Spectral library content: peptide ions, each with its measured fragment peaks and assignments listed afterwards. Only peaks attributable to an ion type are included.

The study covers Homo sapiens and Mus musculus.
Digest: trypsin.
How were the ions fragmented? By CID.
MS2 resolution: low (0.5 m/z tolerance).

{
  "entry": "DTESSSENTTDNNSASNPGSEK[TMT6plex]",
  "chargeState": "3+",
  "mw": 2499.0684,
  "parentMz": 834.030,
  "ms2": [[376.4, 0.457, "y1"], [415.3, 0.103, "b4-H2O"], [433.0, 0.092, "b4"], [474.4, 0.083, "y7^2"], [505.5, 0.142, "y2"], [553.3, 0.165, "y9^2"], [592.4, 0.244, "y3"], [649.4, 0.282, "y4"], [718.2, 0.134, "b7-H2O"], [724.9, 0.489, "y12^2"], [732.7, 0.097, "b14-H2O^2"], [736.2, 0.088, "b7"], [741.7, 0.081, "b14^2"], [746.4, 1.000, "y5"], [747.4, 0.243, "y5 iso1"], [768.3, 0.116, "b15-H2O^2"], [775.2, 0.411, "y13^2"], [777.4, 0.188, "b15^2"], [812.1, 0.166, "b16-H2O^2"], [821.2, 0.156, "b16^2"], [860.4, 0.509, "y6"], [861.3, 0.081, "y6 iso1"], [869.0, 0.326, "b17-H2O^2"], [882.9, 0.303, "y15^2"], [929.5, 0.130, "y7-H2O"], [951.4, 0.199, "b9"], [991.0, 0.249, "y17^2"], [1034.3, 0.163, "b10-H2O or y18^2"], [1052.5, 0.145, "b10"], [1078.5, 0.126, "y19^2"], [1167.4, 0.119, "b11"], [1553.8, 0.088, "b15"], [1754.8, 0.157, "b17"], [1755.8, 0.118, "b17 iso1"]]
}
Chance of being right: 0.99

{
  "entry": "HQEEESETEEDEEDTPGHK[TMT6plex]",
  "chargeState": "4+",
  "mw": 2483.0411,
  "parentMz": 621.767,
  "ms2": [[334.4, 0.326, "y4^2"], [376.3, 0.138, "y1"], [384.7, 0.376, "y5^2"], [442.3, 0.378, "y6^2"], [486.0, 0.363, "b8^2"], [505.7, 0.226, "y11^3"], [507.0, 0.472, "y7^2"], [539.4, 0.608, "y12^3"], [541.2, 0.486, "b9-H2O^2"], [550.4, 0.233, "b9^2"], [570.3, 0.069, "y3"], [571.3, 0.410, "y8^2"], [629.1, 0.345, "y9^2"], [653.2, 0.209, "b5"], [654.3, 0.076, "b5 iso1"], [663.3, 0.183, "b11-H2O^2"], [667.3, 0.170, "y4"], [693.3, 1.000, "y10^2"], [736.8, 0.211, "b12^2"], [740.3, 0.187, "b6"], [758.1, 0.686, "y11^2"], [801.5, 0.196, "b13^2"], [808.6, 0.479, "y12^2"], [849.8, 0.211, "b14-H2O^2"], [869.2, 0.355, "b7"], [870.2, 0.135, "b7 iso1"], [873.0, 0.082, "y13^2"], [909.3, 0.098, "b15^2"], [970.4, 0.069, "b8"]]
}
Chance of being right: 0.99

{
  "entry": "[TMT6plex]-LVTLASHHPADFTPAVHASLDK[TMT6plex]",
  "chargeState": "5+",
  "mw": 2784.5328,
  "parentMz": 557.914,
  "ms2": [[376.3, 0.038, "y1"], [458.1, 0.162, "b11^3"], [491.3, 0.070, "y2"], [525.3, 0.135, "b3-H2O"], [534.7, 0.490, "y13^3"], [540.7, 0.306, "b13^3"], [543.4, 0.060, "b3"], [544.7, 0.135, "b8^2"], [583.9, 1.000, "y9^2"], [656.5, 0.070, "b4"], [691.4, 0.047, "y4"], [711.0, 0.160, "y18^3"], [759.9, 0.110, "b12^2"], [765.5, 0.147, "y12^2"], [801.3, 0.099, "y13^2"]]
}
Chance of being right: 0.99